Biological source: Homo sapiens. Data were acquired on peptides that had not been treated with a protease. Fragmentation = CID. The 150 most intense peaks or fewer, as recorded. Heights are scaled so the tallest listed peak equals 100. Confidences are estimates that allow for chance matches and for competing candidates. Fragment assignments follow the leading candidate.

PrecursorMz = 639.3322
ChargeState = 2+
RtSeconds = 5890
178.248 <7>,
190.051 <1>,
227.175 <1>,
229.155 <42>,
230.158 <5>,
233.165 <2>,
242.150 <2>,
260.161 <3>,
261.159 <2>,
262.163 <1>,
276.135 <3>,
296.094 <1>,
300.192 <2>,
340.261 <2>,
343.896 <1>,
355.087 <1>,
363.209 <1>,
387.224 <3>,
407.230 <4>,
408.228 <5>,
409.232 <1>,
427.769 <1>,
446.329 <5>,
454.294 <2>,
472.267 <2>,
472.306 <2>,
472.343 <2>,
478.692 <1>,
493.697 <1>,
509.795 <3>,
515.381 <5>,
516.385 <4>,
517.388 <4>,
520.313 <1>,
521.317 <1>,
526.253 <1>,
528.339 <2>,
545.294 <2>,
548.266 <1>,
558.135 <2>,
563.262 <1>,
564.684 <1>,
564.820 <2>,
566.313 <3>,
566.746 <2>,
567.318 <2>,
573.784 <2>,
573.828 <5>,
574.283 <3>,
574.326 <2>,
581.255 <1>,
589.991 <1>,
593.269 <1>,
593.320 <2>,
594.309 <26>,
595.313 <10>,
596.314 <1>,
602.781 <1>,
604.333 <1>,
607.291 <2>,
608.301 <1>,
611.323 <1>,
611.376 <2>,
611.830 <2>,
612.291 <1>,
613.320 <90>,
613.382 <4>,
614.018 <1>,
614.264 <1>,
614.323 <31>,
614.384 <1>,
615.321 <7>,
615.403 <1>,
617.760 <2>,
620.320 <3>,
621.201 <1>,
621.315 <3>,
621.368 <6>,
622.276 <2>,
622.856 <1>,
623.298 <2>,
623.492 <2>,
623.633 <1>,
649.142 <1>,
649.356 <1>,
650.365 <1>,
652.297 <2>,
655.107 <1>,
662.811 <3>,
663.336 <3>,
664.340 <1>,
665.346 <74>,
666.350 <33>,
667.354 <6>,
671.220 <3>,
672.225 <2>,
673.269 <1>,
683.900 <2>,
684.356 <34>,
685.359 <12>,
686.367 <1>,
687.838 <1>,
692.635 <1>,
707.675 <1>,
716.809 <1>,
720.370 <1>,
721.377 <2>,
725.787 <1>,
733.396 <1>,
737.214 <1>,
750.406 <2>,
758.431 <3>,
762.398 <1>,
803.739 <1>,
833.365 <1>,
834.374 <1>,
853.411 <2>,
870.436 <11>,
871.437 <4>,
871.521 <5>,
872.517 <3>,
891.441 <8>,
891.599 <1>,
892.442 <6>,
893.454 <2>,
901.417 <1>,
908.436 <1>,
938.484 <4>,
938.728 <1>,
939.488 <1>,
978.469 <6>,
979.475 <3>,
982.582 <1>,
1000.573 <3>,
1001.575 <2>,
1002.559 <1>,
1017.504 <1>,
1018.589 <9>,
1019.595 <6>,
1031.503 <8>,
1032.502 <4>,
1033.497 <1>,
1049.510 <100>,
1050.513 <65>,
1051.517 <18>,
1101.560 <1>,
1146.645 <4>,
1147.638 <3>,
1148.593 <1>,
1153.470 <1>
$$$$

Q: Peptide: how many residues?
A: It has 11 residues.

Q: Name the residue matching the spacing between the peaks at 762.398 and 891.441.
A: That is a gap of 129.043, so it matches glutamate (E) (residue mass 129.043).

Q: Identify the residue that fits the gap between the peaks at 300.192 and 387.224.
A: Subtraction gives 87.032, which matches the residue mass of serine (S) (87.032).

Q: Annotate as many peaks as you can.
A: 229.155 (y2 +PL), 300.192 (y3 +A), 387.224 (y4 +S), 613.320 (y6 +PE), 684.356 (y7 +A), 870.436 (y8 +W), 1017.504 (y9 +F), 261.159 (b2 +FI), 408.228 (b3 +F), 594.309 (b4 +W), 665.346 (b5 +A), 762.398 (b6 +P), 891.441 (b7 +E), 978.469 (b8 +S), 1049.510 (b9 +A), 1031.503 (b9-H2O), 233.165 (a2), 566.313 (a4), 230.158 (y2 isotope), 409.232 (b3 isotope), 567.318 (a4 isotope), 595.313 (b4 isotope), 596.314 (b4 2nd isotope), 666.350 (b5 isotope), 667.354 (b5 2nd isotope), 685.359 (y7 isotope), 686.367 (y7 2nd isotope), 871.437 (y8 isotope), 892.442 (b7 isotope), 979.475 (b8 isotope), 1032.502 (b9-H2O isotope), 1033.497 (b9-H2O 2nd isotope), 1050.513 (b9 isotope), 1051.517 (b9 2nd isotope)

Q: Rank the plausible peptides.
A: FIFWAPESAPL (0.99)
Apparently also in the isolation window: ILLTSTELFQL/2 at m/z 639.37, with 227.175 (b2), 260.161 (y2), 340.261 (b3), 407.230 (y3), 520.313 (y4), 528.339 (b5), 649.356 (y5), 750.406 (y6), 758.431 (b7), 938.484 (y8), 1018.589 (b9), 1146.645 (b10)